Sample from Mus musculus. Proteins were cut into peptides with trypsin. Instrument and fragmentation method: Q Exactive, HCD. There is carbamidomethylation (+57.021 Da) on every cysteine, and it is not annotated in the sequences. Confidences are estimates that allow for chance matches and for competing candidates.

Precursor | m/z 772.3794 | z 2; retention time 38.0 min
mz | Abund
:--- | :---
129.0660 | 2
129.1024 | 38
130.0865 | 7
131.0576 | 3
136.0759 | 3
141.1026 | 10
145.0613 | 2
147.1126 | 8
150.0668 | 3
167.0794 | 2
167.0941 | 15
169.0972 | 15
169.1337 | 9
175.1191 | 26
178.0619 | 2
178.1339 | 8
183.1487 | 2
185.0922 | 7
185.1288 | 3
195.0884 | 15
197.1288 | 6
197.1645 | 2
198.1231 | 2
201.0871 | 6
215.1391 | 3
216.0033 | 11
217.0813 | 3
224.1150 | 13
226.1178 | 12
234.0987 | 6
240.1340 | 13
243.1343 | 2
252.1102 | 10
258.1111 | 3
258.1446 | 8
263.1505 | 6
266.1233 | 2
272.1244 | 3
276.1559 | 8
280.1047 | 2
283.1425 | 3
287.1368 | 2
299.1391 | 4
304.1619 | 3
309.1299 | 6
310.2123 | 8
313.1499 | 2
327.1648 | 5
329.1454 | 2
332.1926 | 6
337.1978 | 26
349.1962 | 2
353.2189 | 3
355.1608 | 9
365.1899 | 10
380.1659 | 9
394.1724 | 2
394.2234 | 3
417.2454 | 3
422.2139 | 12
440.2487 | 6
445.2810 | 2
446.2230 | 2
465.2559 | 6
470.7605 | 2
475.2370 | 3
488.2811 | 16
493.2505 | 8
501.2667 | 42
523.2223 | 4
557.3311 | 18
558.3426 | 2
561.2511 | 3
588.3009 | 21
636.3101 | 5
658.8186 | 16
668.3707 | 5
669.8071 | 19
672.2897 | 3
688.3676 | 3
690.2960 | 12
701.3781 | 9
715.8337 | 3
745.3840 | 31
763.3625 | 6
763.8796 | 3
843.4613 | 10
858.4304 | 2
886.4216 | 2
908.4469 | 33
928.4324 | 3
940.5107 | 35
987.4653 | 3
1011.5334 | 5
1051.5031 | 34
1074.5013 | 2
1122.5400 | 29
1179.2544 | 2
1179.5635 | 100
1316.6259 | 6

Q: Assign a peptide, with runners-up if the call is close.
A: IGGHGAE(+14.02)YGAEALER (0.90)

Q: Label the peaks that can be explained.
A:
* 136.08 = immonium Y
* 175.12 = y1+
* 252.11 = internal-GGH
* 266.12 = internal-HGA
* 272.12 = internal-GAE(+14.02)
* 287.14 = y2-NH3+
* 304.16 = y2+
* 309.13 = internal-GGHG
* 329.15 = internal-GAEA
* 337.20 = a4+
* 365.19 = b4+
* 417.25 = y3+
* 422.21 = b5+
* 465.26 = a6+
* 475.24 = b6-H2O+
* 488.28 = y4+
* 493.25 = b6+
* 636.31 = b7+
* 658.82 = y12++
* 688.37 = y6+
* 715.83 = y14++
* 745.38 = y7+
* 908.45 = y8+
* 1051.50 = y9+
* 1122.54 = y10+
* 1179.56 = y11+
* 1316.63 = y12+